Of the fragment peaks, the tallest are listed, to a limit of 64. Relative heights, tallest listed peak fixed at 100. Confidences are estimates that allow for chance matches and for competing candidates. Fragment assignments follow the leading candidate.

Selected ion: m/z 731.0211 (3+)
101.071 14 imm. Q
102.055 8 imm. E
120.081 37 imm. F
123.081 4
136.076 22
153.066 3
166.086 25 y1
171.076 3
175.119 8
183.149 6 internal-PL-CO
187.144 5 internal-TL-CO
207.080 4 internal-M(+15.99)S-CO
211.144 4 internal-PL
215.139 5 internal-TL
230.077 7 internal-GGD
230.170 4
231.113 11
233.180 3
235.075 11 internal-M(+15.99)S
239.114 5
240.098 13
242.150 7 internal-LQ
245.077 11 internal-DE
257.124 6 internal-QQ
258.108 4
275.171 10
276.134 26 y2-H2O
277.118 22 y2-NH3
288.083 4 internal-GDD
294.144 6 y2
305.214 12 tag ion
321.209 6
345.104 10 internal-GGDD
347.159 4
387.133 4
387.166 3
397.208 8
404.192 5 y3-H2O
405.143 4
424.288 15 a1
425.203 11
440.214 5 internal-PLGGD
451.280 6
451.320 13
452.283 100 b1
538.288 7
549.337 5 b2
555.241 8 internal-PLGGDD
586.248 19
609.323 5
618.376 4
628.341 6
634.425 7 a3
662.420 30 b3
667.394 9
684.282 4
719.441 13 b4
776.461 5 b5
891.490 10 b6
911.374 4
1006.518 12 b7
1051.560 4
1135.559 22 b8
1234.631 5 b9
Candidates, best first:
#1 (+304.21)-FPLGGDDEVM(+15.99)SSTLQQF: 99%
Formula: C90[13C]7H148N20[15N]2O33S | Precursor error: -2.8 ppm | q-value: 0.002 | Peptide ends: one end was not made by the enzyme | Order taken from the database: M10-Q15

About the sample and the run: Source organism: Homo sapiens. Time-resolved IMPRINTS-CETSA was used to profile changes in protein thermal stability and abundance in HEK293 cells treated with urolithin. Cells from three biological replicates treated with DMSO or urolithin for 30 min, 2 h, 6 h and 12 h were heated and multiplexed with TMT16 labels, and each multiplex was fractionated before LC-MS. Conditions of this sample: strain: HEK293; material: cells; fraction: 8. The proteins underwent trypsin digestion. Instrument: Q Exactive, HCD.